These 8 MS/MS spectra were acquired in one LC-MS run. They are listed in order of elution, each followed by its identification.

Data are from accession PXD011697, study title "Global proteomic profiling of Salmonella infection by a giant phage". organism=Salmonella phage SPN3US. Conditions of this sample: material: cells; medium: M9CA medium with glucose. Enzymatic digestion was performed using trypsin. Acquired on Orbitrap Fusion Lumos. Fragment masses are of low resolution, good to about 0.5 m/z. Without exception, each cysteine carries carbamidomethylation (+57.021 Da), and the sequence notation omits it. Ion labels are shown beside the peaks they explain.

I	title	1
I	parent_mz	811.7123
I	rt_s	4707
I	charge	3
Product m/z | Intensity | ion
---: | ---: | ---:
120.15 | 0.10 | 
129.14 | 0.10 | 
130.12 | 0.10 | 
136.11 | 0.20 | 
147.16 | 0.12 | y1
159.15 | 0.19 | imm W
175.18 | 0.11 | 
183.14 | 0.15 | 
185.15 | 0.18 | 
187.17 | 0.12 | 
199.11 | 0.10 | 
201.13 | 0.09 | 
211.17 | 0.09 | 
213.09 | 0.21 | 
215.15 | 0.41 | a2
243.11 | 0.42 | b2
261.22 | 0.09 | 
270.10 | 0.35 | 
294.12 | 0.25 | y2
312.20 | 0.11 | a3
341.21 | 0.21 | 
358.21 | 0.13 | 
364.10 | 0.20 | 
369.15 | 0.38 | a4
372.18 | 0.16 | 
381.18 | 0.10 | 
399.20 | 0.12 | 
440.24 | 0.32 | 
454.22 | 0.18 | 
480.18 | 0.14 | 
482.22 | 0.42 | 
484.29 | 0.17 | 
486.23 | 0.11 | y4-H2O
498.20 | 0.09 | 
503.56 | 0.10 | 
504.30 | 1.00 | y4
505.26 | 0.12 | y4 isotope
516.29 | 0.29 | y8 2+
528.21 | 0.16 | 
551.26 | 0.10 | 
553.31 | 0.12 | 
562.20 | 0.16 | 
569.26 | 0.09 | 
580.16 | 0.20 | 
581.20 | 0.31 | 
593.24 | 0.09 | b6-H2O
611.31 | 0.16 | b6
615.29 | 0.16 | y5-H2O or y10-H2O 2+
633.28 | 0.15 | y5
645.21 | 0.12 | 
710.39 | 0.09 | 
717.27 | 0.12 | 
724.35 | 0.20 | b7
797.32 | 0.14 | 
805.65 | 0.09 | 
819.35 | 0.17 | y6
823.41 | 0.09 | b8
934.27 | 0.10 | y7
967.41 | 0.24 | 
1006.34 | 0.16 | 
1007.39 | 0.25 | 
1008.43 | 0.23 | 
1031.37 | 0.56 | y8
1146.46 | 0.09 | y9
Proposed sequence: IEPGDVLVTDM(ox)TDPDWEPIM(ox)K
P(correct): 99%
Other contenders: none in contention

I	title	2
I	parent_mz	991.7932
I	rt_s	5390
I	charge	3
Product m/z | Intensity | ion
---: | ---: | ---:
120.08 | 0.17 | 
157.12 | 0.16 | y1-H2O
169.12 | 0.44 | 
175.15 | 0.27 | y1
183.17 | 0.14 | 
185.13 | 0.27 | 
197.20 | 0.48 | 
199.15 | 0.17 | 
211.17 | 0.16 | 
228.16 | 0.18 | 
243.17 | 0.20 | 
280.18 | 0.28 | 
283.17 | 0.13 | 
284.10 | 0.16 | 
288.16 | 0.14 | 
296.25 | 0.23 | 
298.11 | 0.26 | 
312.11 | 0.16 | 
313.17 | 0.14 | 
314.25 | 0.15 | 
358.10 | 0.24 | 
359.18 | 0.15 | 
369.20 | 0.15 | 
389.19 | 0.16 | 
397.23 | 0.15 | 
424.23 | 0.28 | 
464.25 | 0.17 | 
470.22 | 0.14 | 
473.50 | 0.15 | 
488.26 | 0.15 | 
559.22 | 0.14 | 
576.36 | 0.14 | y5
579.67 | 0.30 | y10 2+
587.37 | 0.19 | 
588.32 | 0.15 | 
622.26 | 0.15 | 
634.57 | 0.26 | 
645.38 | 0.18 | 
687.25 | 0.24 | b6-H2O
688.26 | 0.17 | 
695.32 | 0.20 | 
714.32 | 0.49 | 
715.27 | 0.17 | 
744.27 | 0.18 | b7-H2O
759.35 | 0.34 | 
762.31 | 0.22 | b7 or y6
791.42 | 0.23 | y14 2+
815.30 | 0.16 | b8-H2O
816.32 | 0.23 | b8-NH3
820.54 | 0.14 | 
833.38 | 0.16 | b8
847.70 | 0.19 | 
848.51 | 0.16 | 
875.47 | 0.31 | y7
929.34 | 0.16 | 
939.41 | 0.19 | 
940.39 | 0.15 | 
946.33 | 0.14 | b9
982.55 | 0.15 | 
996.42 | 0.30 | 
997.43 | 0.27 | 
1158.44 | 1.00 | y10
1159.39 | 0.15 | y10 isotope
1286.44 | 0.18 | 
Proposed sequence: EEM(ox)NNAGAIEVSMPVVQPADLWQESGR
P(correct): 90%
Other contenders: none in contention

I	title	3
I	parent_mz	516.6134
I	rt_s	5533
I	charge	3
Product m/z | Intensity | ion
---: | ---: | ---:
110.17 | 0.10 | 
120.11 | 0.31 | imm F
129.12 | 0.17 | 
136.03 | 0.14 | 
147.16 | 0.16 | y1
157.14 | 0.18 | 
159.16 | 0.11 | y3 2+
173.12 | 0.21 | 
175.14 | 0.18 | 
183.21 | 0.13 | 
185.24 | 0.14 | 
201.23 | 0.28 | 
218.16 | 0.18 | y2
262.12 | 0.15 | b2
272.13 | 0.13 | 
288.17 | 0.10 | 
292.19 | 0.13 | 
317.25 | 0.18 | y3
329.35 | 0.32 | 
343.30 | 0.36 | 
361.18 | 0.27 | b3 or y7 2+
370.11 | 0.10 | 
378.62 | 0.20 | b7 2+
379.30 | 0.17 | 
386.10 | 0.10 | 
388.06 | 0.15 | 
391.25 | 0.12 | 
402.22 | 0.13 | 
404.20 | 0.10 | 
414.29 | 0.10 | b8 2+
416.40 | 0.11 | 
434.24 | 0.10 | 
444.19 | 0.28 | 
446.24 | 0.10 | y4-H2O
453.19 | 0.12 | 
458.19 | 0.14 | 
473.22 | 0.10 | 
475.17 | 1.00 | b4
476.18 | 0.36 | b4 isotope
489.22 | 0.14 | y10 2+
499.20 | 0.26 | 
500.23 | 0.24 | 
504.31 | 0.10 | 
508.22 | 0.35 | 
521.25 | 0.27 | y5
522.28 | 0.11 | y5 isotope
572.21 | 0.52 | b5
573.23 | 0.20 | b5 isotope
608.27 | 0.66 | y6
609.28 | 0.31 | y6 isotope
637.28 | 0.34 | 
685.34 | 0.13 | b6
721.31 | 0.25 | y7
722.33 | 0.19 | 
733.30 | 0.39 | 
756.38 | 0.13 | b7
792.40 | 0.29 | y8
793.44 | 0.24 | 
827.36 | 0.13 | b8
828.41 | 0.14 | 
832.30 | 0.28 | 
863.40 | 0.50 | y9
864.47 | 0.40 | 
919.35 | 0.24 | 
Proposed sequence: M(ox)NVNPLAALSGFVAK
P(correct): 99%
Other contenders: none in contention

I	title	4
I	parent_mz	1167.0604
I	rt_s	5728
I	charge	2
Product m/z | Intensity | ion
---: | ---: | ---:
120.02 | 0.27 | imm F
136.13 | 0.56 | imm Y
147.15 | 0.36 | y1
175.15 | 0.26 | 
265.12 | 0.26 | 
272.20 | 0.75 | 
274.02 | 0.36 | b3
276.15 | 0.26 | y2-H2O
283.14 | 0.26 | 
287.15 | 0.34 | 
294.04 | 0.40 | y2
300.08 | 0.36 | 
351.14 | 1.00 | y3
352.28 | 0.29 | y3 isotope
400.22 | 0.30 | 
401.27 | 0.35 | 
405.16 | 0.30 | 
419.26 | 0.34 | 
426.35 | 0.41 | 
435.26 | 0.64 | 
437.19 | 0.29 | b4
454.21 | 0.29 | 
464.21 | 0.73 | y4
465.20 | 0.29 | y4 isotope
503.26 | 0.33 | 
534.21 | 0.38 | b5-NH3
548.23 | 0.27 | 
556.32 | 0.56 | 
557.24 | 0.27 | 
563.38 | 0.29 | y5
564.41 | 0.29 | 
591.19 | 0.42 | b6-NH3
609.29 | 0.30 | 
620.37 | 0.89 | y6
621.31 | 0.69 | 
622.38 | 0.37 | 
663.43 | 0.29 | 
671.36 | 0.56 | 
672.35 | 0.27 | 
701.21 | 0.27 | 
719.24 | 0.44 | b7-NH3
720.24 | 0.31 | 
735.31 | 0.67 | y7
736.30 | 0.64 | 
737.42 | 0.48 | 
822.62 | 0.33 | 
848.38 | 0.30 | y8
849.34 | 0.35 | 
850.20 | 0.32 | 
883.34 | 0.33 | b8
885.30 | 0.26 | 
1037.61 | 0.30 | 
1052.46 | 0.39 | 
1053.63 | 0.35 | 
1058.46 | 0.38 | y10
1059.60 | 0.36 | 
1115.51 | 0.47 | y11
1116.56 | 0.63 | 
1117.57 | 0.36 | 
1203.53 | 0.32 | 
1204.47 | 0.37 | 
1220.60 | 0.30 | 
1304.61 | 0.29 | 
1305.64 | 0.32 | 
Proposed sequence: GDTYNGQFFTSGPLIDGVLGM(ox)K
P(correct): 99%
Other contenders: none in contention

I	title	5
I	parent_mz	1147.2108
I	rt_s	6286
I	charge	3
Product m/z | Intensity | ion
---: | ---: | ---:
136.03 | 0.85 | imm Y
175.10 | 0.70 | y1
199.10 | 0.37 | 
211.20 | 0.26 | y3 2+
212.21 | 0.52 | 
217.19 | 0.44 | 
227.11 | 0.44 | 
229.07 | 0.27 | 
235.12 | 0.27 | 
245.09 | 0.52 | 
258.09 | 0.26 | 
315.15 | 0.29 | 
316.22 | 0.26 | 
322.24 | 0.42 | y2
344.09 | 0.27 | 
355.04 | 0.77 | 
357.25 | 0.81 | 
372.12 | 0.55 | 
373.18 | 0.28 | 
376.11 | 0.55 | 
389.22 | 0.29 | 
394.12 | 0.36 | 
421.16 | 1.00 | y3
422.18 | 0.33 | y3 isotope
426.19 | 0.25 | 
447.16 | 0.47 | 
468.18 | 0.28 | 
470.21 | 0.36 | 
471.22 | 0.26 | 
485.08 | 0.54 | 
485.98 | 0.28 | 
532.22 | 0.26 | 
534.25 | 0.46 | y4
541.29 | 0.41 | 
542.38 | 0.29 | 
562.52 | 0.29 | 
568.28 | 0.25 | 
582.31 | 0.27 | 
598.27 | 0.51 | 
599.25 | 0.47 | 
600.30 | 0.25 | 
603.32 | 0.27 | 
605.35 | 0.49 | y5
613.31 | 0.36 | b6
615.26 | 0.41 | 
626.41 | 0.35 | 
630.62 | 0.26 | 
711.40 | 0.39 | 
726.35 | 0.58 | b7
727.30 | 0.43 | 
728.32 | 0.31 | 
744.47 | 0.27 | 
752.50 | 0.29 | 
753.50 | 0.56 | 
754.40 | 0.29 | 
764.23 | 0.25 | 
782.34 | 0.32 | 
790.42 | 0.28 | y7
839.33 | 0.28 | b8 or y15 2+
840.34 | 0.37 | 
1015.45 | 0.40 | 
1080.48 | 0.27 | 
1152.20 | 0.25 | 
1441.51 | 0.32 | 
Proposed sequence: GAPNCLLLSDLPFMAYATPEQACENAAIVM(ox)R
P(correct): 90%
Other contenders: none in contention

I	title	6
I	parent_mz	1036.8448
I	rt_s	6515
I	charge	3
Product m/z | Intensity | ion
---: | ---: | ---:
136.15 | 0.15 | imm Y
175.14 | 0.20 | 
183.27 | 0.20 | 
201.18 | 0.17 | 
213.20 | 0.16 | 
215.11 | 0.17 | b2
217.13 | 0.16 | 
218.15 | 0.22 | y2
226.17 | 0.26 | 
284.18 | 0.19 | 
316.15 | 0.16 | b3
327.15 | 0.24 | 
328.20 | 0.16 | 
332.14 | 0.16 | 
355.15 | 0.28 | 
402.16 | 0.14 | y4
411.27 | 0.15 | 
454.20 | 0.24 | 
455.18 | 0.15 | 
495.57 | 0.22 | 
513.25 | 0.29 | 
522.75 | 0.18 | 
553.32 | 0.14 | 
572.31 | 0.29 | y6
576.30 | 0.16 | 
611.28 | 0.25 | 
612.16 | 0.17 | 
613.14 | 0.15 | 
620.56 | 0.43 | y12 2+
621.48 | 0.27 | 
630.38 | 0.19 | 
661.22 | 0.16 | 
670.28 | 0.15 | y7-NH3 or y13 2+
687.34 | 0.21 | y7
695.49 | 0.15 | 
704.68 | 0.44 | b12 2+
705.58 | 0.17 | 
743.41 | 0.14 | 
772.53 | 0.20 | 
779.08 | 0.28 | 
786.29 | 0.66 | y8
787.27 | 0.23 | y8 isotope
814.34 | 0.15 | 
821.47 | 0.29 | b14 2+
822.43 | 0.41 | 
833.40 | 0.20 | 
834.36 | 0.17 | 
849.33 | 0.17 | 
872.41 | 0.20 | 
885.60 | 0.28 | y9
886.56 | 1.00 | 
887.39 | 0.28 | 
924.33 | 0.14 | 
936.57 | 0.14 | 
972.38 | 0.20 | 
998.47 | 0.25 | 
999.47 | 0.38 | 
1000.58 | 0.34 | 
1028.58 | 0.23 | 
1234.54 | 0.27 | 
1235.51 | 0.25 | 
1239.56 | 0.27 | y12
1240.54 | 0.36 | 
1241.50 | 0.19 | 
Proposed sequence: VDTIEDHIMHSEYAEVPQEVVDAVLAAK
P(correct): 90%
Other contenders: none in contention

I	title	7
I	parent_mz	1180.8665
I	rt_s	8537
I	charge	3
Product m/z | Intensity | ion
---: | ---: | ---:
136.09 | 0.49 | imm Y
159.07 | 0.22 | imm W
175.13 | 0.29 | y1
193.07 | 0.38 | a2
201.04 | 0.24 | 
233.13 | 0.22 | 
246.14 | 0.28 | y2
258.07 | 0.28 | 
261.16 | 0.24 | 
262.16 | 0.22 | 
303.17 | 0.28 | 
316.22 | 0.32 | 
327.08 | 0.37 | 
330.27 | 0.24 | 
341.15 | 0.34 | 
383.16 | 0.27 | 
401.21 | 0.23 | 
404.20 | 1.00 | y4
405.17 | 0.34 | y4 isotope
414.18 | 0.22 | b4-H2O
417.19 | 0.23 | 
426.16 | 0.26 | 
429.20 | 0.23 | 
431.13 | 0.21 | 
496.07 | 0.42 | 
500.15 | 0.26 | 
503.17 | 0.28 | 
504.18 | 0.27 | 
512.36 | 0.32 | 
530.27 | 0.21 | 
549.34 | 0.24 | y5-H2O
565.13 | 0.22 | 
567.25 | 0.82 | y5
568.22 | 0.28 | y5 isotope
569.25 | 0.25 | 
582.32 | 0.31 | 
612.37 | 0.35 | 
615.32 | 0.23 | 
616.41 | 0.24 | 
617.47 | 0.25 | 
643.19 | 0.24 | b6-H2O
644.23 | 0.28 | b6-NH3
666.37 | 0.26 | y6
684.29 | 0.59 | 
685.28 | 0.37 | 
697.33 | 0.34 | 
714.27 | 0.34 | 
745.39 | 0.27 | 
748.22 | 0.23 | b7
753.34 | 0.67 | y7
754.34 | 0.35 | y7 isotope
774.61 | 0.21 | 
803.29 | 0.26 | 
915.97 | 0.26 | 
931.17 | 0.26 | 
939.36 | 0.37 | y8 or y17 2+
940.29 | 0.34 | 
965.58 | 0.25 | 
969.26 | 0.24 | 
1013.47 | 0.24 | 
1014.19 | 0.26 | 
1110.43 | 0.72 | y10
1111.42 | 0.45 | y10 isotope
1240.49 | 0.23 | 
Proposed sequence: GYNPNDSWNPYLELSANYNFAGNWSVYGTAR
P(correct): 90%
Other contenders: none in contention

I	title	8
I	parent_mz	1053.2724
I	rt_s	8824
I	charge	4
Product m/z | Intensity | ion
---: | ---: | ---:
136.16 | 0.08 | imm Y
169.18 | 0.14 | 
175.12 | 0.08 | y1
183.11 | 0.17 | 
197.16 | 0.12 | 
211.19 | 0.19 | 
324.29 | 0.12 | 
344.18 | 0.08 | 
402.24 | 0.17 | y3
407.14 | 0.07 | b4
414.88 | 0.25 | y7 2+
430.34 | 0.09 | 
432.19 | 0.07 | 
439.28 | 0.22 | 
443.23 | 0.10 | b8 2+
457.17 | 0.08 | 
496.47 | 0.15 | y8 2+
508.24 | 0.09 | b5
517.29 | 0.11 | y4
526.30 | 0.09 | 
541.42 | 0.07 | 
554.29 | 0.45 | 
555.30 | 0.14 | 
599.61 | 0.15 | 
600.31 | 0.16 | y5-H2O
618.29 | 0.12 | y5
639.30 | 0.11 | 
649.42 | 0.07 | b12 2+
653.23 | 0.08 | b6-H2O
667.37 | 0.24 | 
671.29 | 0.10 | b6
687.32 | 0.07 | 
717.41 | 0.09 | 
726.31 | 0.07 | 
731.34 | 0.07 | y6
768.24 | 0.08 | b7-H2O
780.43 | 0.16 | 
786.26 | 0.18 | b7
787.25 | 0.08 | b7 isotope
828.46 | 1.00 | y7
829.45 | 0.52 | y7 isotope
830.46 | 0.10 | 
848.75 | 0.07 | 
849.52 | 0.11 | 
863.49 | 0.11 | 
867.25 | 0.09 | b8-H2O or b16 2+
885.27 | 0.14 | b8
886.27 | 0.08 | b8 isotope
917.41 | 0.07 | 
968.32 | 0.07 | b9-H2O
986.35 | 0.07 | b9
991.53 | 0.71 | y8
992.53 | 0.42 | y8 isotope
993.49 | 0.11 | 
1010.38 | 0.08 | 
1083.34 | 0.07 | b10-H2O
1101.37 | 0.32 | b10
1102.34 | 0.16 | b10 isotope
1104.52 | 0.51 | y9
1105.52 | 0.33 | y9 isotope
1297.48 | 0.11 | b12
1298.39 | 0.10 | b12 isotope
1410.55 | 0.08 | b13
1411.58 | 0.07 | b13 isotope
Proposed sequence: M(ox)GSDTYDVTDPVIPILDDILTEAADTTNIIYPLTDVQR
P(correct): 90%
Other contenders: none in contention